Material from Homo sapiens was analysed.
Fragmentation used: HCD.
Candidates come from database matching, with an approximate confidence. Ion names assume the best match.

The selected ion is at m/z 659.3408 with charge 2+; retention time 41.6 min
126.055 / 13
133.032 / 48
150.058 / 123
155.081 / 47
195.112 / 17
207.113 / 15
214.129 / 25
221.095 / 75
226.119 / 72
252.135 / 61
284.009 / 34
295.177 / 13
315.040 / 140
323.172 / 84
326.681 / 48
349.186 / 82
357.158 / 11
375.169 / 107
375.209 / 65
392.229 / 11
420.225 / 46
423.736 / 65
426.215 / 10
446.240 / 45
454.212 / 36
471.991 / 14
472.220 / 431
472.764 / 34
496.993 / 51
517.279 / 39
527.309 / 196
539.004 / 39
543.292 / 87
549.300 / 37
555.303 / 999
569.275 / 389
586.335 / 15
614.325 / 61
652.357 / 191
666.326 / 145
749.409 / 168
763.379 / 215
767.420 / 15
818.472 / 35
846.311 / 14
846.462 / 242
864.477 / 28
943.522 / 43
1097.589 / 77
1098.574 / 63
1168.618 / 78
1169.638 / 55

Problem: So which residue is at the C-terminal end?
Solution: Methionine (M)

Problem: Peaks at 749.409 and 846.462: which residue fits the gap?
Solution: The residue matching the gap of 97.053 is proline (P), residue mass 97.053.

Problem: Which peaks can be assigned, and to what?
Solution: 150.058 = y1, 155.081 = int(GP), 195.112 = int(PP), 214.129 = b2, 221.095 = y2, 226.119 = int(PGA), 252.135 = int(GPP), 323.172 = int(PPGA), 326.681 = b6^2+, 349.186 = int(PPPG), 357.158 = y4-H2O, 375.169 = y4, 375.209 = b7^2+, 420.225 = int(PPPGA), 423.736 = b8^2+, 446.240 = int(PPPPG), 472.220 = y5, 517.279 = int(PPPPGA), 527.309 = a5, 543.292 = int(PPPPPG), 549.300 = b11^2+, 555.303 = b5, 569.275 = y6, 652.357 = b6, 666.326 = y7, 749.409 = b7, 763.379 = y8, 818.472 = a8, 846.462 = b8, 943.522 = b9, 1097.589 = b11, 1168.618 = b12

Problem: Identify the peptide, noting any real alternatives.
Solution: RGPPFPPPPPGAM (very high, 99%)

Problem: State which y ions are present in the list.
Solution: y1, y2, y4, y5, y6, y7 and y8.

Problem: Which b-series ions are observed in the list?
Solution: b2, b5, b6, b7, b8, b9, b11 and b12.

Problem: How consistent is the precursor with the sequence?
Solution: The error is -2.2 ppm relative to the theoretical m/z of 659.3423.

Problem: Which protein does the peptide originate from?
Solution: Melanoma inhibitory activity protein 2 (MIA2, Q96PC5), residues 1323 to 1335.